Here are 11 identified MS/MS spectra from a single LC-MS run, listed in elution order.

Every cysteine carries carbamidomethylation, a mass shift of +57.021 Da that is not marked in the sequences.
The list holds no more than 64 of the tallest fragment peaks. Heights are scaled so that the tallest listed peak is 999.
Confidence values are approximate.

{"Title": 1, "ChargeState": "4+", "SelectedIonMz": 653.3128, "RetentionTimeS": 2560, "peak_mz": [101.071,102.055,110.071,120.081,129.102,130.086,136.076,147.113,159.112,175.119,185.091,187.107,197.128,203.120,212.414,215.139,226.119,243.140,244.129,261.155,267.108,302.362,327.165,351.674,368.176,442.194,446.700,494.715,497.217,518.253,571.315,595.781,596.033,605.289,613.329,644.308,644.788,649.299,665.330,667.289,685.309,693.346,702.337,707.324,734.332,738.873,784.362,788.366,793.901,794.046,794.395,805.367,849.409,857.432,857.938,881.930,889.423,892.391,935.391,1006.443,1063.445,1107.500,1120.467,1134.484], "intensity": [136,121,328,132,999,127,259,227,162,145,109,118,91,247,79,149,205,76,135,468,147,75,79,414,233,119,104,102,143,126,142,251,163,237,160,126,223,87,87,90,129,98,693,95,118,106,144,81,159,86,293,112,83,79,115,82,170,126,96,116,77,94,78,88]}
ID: MVHETSYSAQFKGEANKPSAADNK
Probability correct: 0.99
Explained intensity: 68%
Observed mass: 2609.222 Da
Annotated peaks: 147.113 [y_1], 261.155 [y_2], 518.253 [y_5], 605.289 [y_6], 702.337 [y_7], 351.674 [y_7++], 665.330 [y_13++], 738.873 [y_14++], 881.930 [y_17++], 794.046 [y_22+++], 595.781 [y_22++++], 368.176 [b_3], 497.217 [b_4], 685.309 [b_6], 935.391 [b_8], 1006.443 [b_9], 1134.484 [b_10], 129.102 [y_1-H2O], 130.086 [y_1-NH3], 244.129 [y_2-NH3], 793.901 [y_15-H2O++], 794.395 [y_15-NH3++], 667.289 [b_6-H2O], 494.715 [b_9-H2O++], 203.120 [a_2], 185.091 [internal PS], 267.108 [internal HE], 327.165 [internal PSAA], 442.194 [internal PSAAD], 101.071 [imm(Q)], 102.055 [imm(E)], 110.071 [imm(H)], 120.081 [imm(F)], 136.076 [imm(Y)], 596.033 [y_22++++ isotope]

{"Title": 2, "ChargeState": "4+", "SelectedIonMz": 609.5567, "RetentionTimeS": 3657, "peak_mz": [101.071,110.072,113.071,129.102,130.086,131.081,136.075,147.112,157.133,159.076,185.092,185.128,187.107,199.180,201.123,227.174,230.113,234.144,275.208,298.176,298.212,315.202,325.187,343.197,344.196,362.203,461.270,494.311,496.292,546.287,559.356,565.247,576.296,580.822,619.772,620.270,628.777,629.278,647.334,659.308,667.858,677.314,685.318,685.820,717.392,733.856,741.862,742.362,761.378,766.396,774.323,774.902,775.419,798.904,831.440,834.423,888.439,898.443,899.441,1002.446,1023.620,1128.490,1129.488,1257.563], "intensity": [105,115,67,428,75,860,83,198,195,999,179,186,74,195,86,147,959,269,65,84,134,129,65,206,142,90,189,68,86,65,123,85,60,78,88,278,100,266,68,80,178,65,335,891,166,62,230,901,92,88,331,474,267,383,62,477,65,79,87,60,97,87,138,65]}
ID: GTDKEQDIDVSSHSYTINGLKK
Probability correct: 0.99
Explained intensity: 36%
Observed mass: 2434.198 Da
Annotated peaks: 147.112 [y_1], 275.208 [y_2], 559.356 [y_5], 580.822 [y_10++], 667.858 [y_12++], 717.392 [y_13++], 774.902 [y_14++], 831.440 [y_15++], 159.076 [b_2], 659.308 [b_6], 774.323 [b_7], 1002.446 [b_9], 129.102 [y_1-H2O], 130.086 [y_1-NH3], 766.396 [y_14-NH3++], 1257.563 [b_12-H2O], 629.278 [b_12-H2O++], 131.081 [a_2], 101.071 [imm(Q)], 110.072 [imm(H)], 136.075 [imm(Y)]

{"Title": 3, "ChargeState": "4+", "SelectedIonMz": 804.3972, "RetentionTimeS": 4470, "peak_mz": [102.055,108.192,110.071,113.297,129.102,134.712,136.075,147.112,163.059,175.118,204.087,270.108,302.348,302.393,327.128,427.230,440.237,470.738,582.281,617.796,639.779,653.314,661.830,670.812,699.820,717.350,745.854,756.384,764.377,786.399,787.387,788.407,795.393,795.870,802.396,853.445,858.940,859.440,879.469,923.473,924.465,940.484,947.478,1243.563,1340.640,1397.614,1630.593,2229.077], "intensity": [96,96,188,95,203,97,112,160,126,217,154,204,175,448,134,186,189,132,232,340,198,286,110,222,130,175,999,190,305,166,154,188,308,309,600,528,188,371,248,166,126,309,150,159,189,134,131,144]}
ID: RQQHEQLNEAAQGILTGPGDMSPSASQVHK
Probability correct: 0.90
Explained intensity: 58%
Observed mass: 3213.560 Da
Annotated peaks: 147.112 [y_1], 756.384 [y_7], 853.445 [y_8], 427.230 [y_8++], 940.484 [y_9], 470.738 [y_9++], 1243.563 [y_12], 1340.640 [y_13], 670.812 [y_13++], 1397.614 [y_14], 582.281 [b_9++], 617.796 [b_10++], 653.314 [b_11++], 717.350 [b_12++], 745.854 [b_13++], 802.396 [b_14++], 858.940 [b_15++], 129.102 [y_1-H2O], 270.108 [internal PGD], 327.128 [internal GPGD], 102.055 [imm(E)], 110.071 [imm(H)], 859.440 [b_15++ isotope]

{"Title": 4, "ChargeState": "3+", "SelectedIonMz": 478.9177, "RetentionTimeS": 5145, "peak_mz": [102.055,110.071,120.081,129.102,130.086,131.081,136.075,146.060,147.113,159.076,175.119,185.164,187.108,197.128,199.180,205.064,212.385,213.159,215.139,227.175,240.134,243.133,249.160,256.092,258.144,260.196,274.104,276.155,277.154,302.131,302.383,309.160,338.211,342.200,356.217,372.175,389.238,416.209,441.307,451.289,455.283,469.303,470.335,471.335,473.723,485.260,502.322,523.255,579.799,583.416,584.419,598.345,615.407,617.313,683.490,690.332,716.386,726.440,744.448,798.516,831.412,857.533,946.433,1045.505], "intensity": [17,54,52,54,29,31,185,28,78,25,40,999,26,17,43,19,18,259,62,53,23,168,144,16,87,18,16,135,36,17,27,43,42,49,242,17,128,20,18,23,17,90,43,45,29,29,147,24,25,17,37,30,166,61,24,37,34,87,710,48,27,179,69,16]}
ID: YILVDDVHGTFR
Probability correct: 0.99
Explained intensity: 16%
Observed mass: 1433.731 Da
Annotated peaks: 175.119 [y_1], 617.313 [y_5], 309.160 [y_5++], 716.386 [y_6], 831.412 [y_7], 416.209 [y_7++], 946.433 [y_8], 473.723 [y_8++], 1045.505 [y_9], 523.255 [y_9++], 579.799 [y_10++], 277.154 [b_2], 249.160 [a_2], 110.071 [imm(H)], 120.081 [imm(F)], 136.075 [imm(Y)]
Looks chimeric with: VIEILIEK/2 at m/z 478.81, with 147.113 [y_1], 213.159 [b_2], 276.155 [y_2], 342.200 [b_3], 389.238 [y_3], 455.283 [b_4], 502.322 [y_4], 615.407 [y_5], 744.448 [y_6], 857.533 [y_7]

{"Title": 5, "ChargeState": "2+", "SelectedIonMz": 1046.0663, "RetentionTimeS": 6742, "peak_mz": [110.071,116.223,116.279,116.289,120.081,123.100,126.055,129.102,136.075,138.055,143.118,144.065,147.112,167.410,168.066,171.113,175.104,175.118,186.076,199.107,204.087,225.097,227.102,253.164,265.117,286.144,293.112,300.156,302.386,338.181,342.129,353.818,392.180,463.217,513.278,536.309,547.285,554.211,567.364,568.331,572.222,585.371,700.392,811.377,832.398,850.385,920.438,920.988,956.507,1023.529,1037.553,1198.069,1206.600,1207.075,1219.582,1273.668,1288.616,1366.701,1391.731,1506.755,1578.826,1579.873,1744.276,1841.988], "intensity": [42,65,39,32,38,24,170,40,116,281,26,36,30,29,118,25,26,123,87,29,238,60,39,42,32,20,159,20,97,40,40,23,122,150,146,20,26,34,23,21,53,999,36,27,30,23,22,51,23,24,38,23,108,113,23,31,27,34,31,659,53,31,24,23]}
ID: IRQDLVFQYVEDPTIVR
Probability correct: 0.90
Explained intensity: 48%
Observed mass: 2090.118 Da
Annotated peaks: 175.118 [y_1], 585.371 [y_5], 700.392 [y_6], 1366.701 [y_11], 513.278 [b_4], 1391.731 [b_11], 1506.755 [b_12], 567.364 [y_5-H2O], 253.164 [b_2-NH3], 1037.553 [parent-NH3++], 171.113 [internal PT-CO], 199.107 [internal PT], 342.129 [internal EDP], 392.180 [internal YVE], 120.081 [imm(F)], 136.075 [imm(Y)]

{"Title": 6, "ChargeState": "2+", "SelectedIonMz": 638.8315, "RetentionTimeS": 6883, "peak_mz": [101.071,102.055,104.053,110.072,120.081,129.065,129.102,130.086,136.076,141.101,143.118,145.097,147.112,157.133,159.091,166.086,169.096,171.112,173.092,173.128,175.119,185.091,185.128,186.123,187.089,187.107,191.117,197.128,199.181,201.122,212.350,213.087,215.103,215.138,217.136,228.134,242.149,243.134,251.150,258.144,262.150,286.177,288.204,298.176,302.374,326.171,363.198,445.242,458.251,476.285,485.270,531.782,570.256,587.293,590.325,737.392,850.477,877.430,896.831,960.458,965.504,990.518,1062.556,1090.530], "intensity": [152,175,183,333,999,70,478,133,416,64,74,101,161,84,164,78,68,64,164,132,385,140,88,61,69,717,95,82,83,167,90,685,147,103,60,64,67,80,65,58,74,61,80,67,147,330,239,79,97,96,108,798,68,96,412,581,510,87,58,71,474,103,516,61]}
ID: DVPDLFNITSR
Probability correct: 0.99
Explained intensity: 58%
Observed mass: 1275.648 Da
Annotated peaks: 175.119 [y_1], 262.150 [y_2], 363.198 [y_3], 476.285 [y_4], 590.325 [y_5], 737.392 [y_6], 850.477 [y_7], 965.504 [y_8], 1062.556 [y_9], 531.782 [y_9++], 215.103 [b_2], 187.107 [a_2], 185.091 [internal PD-CO], 197.128 [internal VP], 213.087 [internal PD], 215.138 [internal IT], 228.134 [internal NI], 326.171 [internal PDL], 120.081 [imm(F)]

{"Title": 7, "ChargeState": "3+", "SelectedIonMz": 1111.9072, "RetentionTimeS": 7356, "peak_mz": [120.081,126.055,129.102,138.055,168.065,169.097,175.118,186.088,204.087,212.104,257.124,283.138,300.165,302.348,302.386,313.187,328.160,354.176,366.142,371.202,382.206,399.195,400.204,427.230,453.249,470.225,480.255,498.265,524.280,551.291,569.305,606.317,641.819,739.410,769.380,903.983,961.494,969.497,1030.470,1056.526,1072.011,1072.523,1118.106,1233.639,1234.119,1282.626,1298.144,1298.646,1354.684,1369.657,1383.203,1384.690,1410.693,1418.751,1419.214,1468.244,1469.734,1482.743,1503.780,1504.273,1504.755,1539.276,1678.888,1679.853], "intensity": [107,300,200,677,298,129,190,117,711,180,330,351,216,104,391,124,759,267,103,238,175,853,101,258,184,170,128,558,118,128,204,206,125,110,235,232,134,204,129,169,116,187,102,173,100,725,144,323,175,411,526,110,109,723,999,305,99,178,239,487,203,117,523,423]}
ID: GGAAAAVAGLECASLLDKPVLSPESSIYTTASAR
Probability correct: 0.99
Explained intensity: 56%
Observed mass: 3332.700 Da
Annotated peaks: 175.118 [y_1], 606.317 [y_6], 769.380 [y_7], 969.497 [y_9], 1056.526 [y_10], 1282.626 [y_12], 641.819 [y_12++], 1369.657 [y_13], 1482.743 [y_14], 1678.888 [y_16], 903.983 [y_17++], 961.494 [y_18++], 1118.106 [y_21++], 1233.639 [y_23++], 1298.144 [y_24++], 1354.684 [y_25++], 1383.203 [y_26++], 1468.244 [y_28++], 1503.780 [y_29++], 1539.276 [y_30++], 186.088 [b_3], 257.124 [b_4], 328.160 [b_5], 399.195 [b_6], 498.265 [b_7], 569.305 [b_8], 739.410 [b_10], 480.255 [b_7-H2O], 551.291 [b_8-H2O], 300.165 [a_5], 371.202 [a_6], 313.187 [internal AAAV], 400.204 [b_6 isotope], 1298.646 [y_24++ isotope], 1504.273 [y_29++ isotope], 1504.755 [y_29++ 2nd isotope]

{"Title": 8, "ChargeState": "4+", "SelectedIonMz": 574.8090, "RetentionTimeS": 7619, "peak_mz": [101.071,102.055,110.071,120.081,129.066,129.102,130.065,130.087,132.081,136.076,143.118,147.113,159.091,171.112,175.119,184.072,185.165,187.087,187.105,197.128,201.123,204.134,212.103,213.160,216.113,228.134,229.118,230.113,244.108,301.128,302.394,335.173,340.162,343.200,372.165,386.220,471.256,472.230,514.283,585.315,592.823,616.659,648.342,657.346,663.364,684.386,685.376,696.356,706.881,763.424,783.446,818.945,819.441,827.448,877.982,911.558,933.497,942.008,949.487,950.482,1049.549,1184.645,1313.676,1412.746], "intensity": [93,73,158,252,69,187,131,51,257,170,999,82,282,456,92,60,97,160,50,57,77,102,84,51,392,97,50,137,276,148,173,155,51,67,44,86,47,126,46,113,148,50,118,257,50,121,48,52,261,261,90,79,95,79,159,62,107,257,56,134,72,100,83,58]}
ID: AVGWGATQLVESADKVVLHMGK
Probability correct: 0.99
Explained intensity: 77%
Observed mass: 2295.207 Da
Annotated peaks: 147.113 [y_1], 204.134 [y_2], 335.173 [y_3], 472.230 [y_4], 585.315 [y_5], 684.386 [y_6], 783.446 [y_7], 911.558 [y_8], 1184.645 [y_11], 592.823 [y_11++], 1313.676 [y_12], 657.346 [y_12++], 1412.746 [y_13], 706.881 [y_13++], 763.424 [y_14++], 827.448 [y_15++], 877.982 [y_16++], 942.008 [y_18++], 171.112 [b_2], 228.134 [b_3], 129.102 [y_1-H2O], 130.087 [y_1-NH3], 187.105 [y_2-NH3], 648.342 [y_12-H2O++], 818.945 [y_15-NH3++], 933.497 [y_18-NH3++], 143.118 [a_2], 129.066 [internal GA], 185.165 [internal LV-CO], 201.123 [internal VE-CO], 212.103 [internal TQ-H2O], 213.160 [internal LV], 216.113 [internal GW-CO], 229.118 [internal VE], 230.113 [internal TQ], 244.108 [internal GW], 301.128 [internal GWG], 343.200 [internal TQL], 372.165 [internal GWGA], 101.071 [imm(Q)], 102.055 [imm(E)], 110.071 [imm(H)], 159.091 [imm(W)], 819.441 [y_15-NH3++ isotope]

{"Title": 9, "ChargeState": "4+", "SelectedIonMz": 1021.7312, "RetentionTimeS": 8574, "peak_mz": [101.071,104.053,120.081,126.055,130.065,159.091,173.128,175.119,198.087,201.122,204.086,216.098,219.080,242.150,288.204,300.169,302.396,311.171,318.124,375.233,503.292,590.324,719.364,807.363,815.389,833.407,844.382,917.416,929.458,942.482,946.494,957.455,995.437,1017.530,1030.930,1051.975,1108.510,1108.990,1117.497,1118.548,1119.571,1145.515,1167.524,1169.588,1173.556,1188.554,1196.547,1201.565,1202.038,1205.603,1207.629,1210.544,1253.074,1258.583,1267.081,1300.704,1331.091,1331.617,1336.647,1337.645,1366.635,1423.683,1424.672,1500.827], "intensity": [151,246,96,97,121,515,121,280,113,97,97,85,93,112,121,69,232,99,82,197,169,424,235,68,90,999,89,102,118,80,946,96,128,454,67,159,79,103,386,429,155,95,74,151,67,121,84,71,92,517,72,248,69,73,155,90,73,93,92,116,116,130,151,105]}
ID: LSNGSEWLFHGKDEEEMLMWLQSMSTAINESQSIR
Probability correct: 0.99
Explained intensity: 72%
Observed mass: 4082.896 Da
Annotated peaks: 175.119 [y_1], 288.204 [y_2], 375.233 [y_3], 503.292 [y_4], 590.324 [y_5], 719.364 [y_6], 833.407 [y_7], 946.494 [y_8], 1017.530 [y_9], 1205.603 [y_11], 1336.647 [y_12], 1423.683 [y_13], 201.122 [b_2], 995.437 [b_17++], 1051.975 [b_18++], 1117.497 [b_19++], 1210.544 [b_20++], 807.363 [b_20+++], 1267.081 [b_21++], 1331.091 [b_22++], 815.389 [y_7-H2O], 929.458 [y_8-NH3], 1108.990 [b_19-NH3++], 173.128 [a_2], 198.087 [internal QS-H2O], 216.098 [internal QS], 219.080 [internal SM], 242.150 [internal LQ], 300.169 [internal WL], 318.124 [internal MW], 101.071 [imm(Q)], 104.053 [imm(M)], 120.081 [imm(F)], 159.091 [imm(W)], 1337.645 [y_12 isotope], 1424.672 [y_13 isotope]

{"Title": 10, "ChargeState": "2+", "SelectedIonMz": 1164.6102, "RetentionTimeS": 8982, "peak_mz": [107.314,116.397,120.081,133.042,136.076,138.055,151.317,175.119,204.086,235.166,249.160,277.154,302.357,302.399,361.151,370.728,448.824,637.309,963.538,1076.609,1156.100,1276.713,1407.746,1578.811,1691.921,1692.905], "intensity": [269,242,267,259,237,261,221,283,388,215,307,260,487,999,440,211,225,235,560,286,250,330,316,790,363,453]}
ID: LYSCIIGNMISLFQIESLAR
Probability correct: 0.90
Explained intensity: 62%
Observed mass: 2327.206 Da
Annotated peaks: 175.119 [y_1], 963.538 [y_8], 1076.609 [y_9], 1276.713 [y_11], 1407.746 [y_12], 1578.811 [y_14], 1691.921 [y_15], 277.154 [b_2], 637.309 [b_5], 249.160 [a_2], 1156.100 [parent-NH3++], 361.151 [internal SCI], 120.081 [imm(F)], 133.042 [imm(C(cam))], 136.076 [imm(Y)], 1692.905 [y_15 isotope]

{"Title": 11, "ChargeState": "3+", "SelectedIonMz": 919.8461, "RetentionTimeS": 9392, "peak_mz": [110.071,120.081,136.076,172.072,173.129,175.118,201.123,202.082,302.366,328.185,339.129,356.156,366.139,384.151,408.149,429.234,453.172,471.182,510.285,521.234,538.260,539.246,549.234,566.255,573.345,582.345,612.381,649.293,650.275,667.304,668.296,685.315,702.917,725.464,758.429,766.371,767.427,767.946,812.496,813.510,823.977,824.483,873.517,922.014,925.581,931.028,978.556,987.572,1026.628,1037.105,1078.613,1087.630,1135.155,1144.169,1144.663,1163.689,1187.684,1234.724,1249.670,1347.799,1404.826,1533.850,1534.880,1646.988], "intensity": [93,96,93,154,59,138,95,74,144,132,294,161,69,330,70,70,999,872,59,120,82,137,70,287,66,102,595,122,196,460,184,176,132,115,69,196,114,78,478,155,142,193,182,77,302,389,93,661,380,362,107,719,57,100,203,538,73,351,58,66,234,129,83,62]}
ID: [Gln->pyro-Glu]-QTGNSLTVLDVLEGLAHTISLPINLR
Probability correct: 0.99
Explained intensity: 85%
Observed mass: 2756.516 Da
Annotated peaks: 175.118 [y_1], 612.381 [y_5], 725.464 [y_6], 812.496 [y_7], 925.581 [y_8], 1026.628 [y_9], 1163.689 [y_10], 582.345 [y_10++], 1234.724 [y_11], 1347.799 [y_12], 1404.826 [y_13], 702.917 [y_13++], 823.977 [y_15++], 873.517 [y_16++], 931.028 [y_17++], 987.572 [y_18++], 1037.105 [y_19++], 1087.630 [y_20++], 1144.169 [y_21++], 1187.684 [y_22++], 384.151 [b_4], 471.182 [b_5], 685.315 [b_7], 573.345 [y_10-H2O++], 758.429 [y_14-H2O++], 922.014 [y_17-H2O++], 978.556 [y_18-H2O++], 1078.613 [y_20-H2O++], 1135.155 [y_21-H2O++], 366.139 [b_4-H2O], 453.172 [b_5-H2O], 566.255 [b_6-H2O], 667.304 [b_7-H2O], 766.371 [b_8-H2O], 356.156 [a_4], 172.072 [internal GN], 173.129 [internal SL-CO], 201.123 [internal SL], 202.082 [internal NS], 328.185 [internal VLD], 429.234 [internal TVLD], 110.071 [imm(H)], 668.296 [b_7-H2O isotope], 813.510 [y_7 isotope], 824.483 [y_15++ isotope], 1144.663 [y_21++ isotope]

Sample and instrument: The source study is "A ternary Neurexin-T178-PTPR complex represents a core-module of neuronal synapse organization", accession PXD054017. The study covers Mus musculus and Rattus norvegicus. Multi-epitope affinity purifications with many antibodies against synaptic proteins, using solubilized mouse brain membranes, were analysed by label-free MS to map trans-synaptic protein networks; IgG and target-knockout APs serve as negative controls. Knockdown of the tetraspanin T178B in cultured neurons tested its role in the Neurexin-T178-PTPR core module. Conditions of this sample: material: brain membrane fraction; treatment: none (input membranes); method: Q Exactive HF-X, HCD top25. Digest: trypsin. Acquired with HCD fragmentation.